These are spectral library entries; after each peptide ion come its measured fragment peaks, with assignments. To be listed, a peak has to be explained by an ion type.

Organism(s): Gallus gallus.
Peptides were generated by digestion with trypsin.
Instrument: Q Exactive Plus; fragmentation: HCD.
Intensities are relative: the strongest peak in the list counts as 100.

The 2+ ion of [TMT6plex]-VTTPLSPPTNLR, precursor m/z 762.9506
[158.092, 4](y1-NH3) [175.119, 34](y1) [230.170, 100](intact tag)
[288.203, 7](y2) [298.177, 4](int. PLS) [301.243, 49](a1)
[329.238, 67](b1) [385.216, 4](y3-NH3) [402.246, 5](y3)
[402.295, 4](a2) [410.204, 8](int. PPTN) [430.285, 44](b2)
[503.339, 12](a3) [513.324, 15](b3-H2O) [523.288, 5](int. PPTNL)
[531.334, 57](b3) [680.373, 29](y6-NH3) [697.397, 41](y6)
[753.941, 15](p-H2O²⁺) [784.423, 15](y7) [800.502, 6](a6)
[810.486, 13](b6-H2O) [828.500, 59](b6) [897.510, 6](y8)
[994.565, 84](y9) [1095.613, 24](y10) [1196.663, 77](y11)
[1237.703, 4](b10)
Estimated confidence: 99%

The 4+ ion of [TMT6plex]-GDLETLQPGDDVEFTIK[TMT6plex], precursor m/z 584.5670
[101.071, 11](imm(Q)) [102.055, 22](imm(E)) [120.081, 42](imm(F))
[187.143, 15](int. TL-CO) [215.138, 9](int. TL) [230.169, 69](intact tag)
[270.107, 14](int. PGD) [376.274, 100](y1) [385.134, 50](int. PGDD)
[402.214, 17](b2) [484.199, 7](int. PGDDV) [487.309, 20](a3)
[489.359, 46](y2) [515.300, 22](b3) [572.393, 7](y3-H2O)
[590.405, 31](y3) [613.245, 8](int. PGDDVE) [644.342, 39](b4)
[717.396, 6](a5) [727.377, 32](b5-H2O) [737.473, 17](y4)
[745.390, 48](b5) [848.502, 6](y5-H2O) [858.469, 10](b6)
[866.509, 13](y5) [965.573, 5](y6) [986.533, 21](b7)
Estimated confidence: 99%

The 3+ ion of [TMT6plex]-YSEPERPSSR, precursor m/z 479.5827
[102.056, 14](imm(E)) [112.087, 24](imm(R-NH3)) [136.076, 18](imm(Y))
[158.093, 11](y1-NH3) [175.119, 41](y1) [199.108, 5](int. EP-CO)
[223.622, 7](y4²⁺) [227.103, 6](int. EP) [230.171, 27](intact tag)
[293.160, 5](y5-NH3²⁺) [301.673, 28](y5²⁺) [349.183, 6](y3)
[365.240, 6](a1) [383.205, 5](int. PER) [393.233, 17](b1)
[406.207, 26](y7-NH3²⁺) [414.720, 100](y7²⁺) [428.224, 9](y4-H2O)
[429.210, 9](y4-NH3) [446.237, 74](y4) [452.273, 6](a2)
[462.255, 7](b2-H2O) [473.582, 13](p-H2O³⁺) [496.256, 15](b6²⁺)
[522.758, 15](y9²⁺) [581.314, 23](a3) [585.315, 11](y5-NH3)
[591.300, 7](b3-H2O) [609.309, 74](b3) [714.351, 13](y6-NH3)
[807.411, 6](a5) [811.402, 23](y7-NH3) [835.401, 10](b5)
[1027.481, 7](y9-NH3)
Estimated confidence: 99%

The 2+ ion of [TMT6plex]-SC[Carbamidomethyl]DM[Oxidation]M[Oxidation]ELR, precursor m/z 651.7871
[112.087, 3](imm(R-NH3)) [158.092, 6](y1-NH3) [175.119, 20](y1)
[230.169, 13](intact tag) [271.177, 5](y2-NH3) [288.203, 32](y2)
[317.202, 3](b1) [417.246, 3](y3) [477.230, 2](b2)
[564.262, 8](a3) [592.260, 25](b3) [619.788, 100](p-CH4SO²⁺)
[647.318, 5](y5-CH4SO) [675.292, 4](b4-CH4SO) [822.331, 3](b5-CH4SO)
Estimated confidence: 99%

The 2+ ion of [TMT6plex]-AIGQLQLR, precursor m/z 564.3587
[101.071, 14](imm(Q)) [112.087, 9](imm(R-NH3)) [158.092, 14](y1-NH3)
[175.119, 65](y1) [230.170, 100](intact tag) [271.176, 7](y2-NH3)
[273.212, 15](a1) [288.202, 7](y2) [301.207, 26](b1)
[414.290, 12](b2) [471.316, 11](b3) [599.370, 43](b4)
[712.454, 21](b5) [714.424, 17](y6) [827.510, 19](y7)
[840.513, 24](b6)
Estimated confidence: 99%

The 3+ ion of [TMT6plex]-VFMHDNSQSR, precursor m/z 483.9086
[101.071, 3](imm(Q)) [104.053, 9](imm(M)) [110.071, 100](imm(H))
[112.087, 4](imm(R-NH3)) [120.081, 10](imm(F)) [158.092, 5](y1-NH3)
[175.119, 13](y1) [216.097, 2](int. SQ) [230.076, 2](int. DN)
[230.170, 14](intact tag) [245.123, 2](y2-NH3) [253.092, 4](int. HD)
[262.150, 4](y2) [301.243, 7](a1) [329.238, 23](b1)
[372.705, 5](b4²⁺) [373.181, 2](y3-NH3) [390.207, 3](y3)
[413.672, 2](y7-NH3²⁺) [422.187, 9](y7²⁺) [430.219, 11](b5²⁺)
[448.311, 4](a2) [476.306, 48](b2) [477.236, 10](y4)
[487.237, 4](b6²⁺) [521.746, 2](b7-H2O²⁺) [530.757, 2](b7²⁺)
[573.268, 2](y5-H2O) [574.257, 4](y5-NH3) [579.351, 8](a3)
[591.283, 23](y5) [607.346, 41](b3) [688.304, 3](y6-H2O)
[689.283, 5](y6-NH3) [706.310, 28](y6) [843.368, 7](y7)
Estimated confidence: 99%